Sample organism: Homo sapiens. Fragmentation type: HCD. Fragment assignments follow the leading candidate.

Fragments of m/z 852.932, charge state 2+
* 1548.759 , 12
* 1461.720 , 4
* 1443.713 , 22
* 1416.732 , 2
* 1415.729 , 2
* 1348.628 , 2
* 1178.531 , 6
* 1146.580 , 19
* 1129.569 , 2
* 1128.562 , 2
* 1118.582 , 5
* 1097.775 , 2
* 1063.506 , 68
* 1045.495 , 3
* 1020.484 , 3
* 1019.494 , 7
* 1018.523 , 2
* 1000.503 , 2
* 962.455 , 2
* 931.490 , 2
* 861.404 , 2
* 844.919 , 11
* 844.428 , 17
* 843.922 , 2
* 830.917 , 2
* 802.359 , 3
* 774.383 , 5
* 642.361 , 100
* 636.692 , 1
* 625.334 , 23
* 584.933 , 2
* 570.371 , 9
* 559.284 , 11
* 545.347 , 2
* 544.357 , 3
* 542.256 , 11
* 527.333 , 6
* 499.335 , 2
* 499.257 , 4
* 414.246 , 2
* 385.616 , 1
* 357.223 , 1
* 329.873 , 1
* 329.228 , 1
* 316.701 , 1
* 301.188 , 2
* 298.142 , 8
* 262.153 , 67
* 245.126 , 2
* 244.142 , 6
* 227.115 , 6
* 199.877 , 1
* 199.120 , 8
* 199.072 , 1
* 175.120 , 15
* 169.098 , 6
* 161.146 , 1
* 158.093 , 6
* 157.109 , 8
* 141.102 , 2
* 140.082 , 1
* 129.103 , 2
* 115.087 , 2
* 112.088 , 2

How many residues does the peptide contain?
16 residues.

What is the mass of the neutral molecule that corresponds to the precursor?
Neutral mass: 1703.849 Da; formula: (m/z − 1.00728) × 2.

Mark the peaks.
112.088 (imm(R-NH3)), 141.102 (internal PA-CO), 157.109 (y1-H2O), 158.093 (y1-NH3), 169.098 (internal PA), 175.120 (y1), 227.115 (b2-NH3), 244.142 (b2), 245.126 (y2-NH3), 262.153 (y2), 298.142 (internal PAE), 329.228 (a3), 357.223 (b3), 414.246 (b4), 499.335 (a5), 527.333 (b5), 542.256 (y5-NH3), 559.284 (y5), 625.334 (b6-NH3), 642.361 (b6), 774.383 (y7), 843.922 (precursor-H2O^2), 844.428 (precursor-NH3^2), 861.404 (y8), 931.490 (b9), 962.455 (y9), 1000.503 (b10-H2O), 1018.523 (b10), 1045.495 (y10-H2O), 1063.506 (y10), 1118.582 (a11), 1128.562 (b11-H2O), 1129.569 (b11-NH3), 1146.580 (b11), 1178.531 (y11), 1348.628 (y13), 1443.713 (b14), 1461.720 (y14), 1548.759 (y15)

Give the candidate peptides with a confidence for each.
1. RSIGLDTTSSQPAESR: firm, 99%